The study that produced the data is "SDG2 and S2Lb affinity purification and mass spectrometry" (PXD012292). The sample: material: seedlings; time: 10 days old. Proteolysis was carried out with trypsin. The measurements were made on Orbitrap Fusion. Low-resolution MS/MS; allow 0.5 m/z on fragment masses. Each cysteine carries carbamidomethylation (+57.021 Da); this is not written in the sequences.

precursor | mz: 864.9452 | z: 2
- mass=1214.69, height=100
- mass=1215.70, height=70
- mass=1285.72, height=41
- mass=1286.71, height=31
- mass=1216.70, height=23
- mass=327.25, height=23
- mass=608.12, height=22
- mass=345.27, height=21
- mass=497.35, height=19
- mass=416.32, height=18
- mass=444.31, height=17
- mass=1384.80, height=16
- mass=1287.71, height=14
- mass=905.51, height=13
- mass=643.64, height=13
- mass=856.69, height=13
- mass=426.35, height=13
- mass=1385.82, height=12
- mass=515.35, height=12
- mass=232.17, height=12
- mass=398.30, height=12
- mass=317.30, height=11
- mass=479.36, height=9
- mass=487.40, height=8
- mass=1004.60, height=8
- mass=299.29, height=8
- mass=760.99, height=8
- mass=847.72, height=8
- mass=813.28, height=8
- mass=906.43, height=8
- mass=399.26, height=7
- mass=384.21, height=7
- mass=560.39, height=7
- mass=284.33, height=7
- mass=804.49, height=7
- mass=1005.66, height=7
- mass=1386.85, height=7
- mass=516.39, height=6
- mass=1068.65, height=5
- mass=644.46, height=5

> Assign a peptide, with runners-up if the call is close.
SGSIVAPLVTEEDFHK
Conf.: 99%

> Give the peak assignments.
{"1214.69": "y10", "1215.70": "y10 iso1", "1285.72": "y11", "1286.71": "y11 iso1", "327.25": "b4-H2O", "608.12": "y10²⁺", "345.27": "b4", "497.35": "b6-H2O", "416.32": "a5", "444.31": "b5", "1384.80": "y12", "905.51": "y7", "643.64": "y11²⁺", "426.35": "b5-H2O", "1385.82": "y12 iso1", "515.35": "b6", "232.17": "b3", "317.30": "a4", "487.40": "a6", "1004.60": "y8", "906.43": "y7 iso1", "284.33": "y2", "804.49": "y6"}

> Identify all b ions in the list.
b3, b4, b5 and b6.

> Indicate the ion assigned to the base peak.
Peak m/z 1214.69 -> y10: the last 10 residues (PLVTEEDFHK), charge 1+.

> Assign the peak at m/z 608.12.
The peak at m/z 608.12 is y10²⁺: the last 10 residues (PLVTEEDFHK), charge 2+.

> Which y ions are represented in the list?
y2, y6, y7, y8, y10, y11 and y12.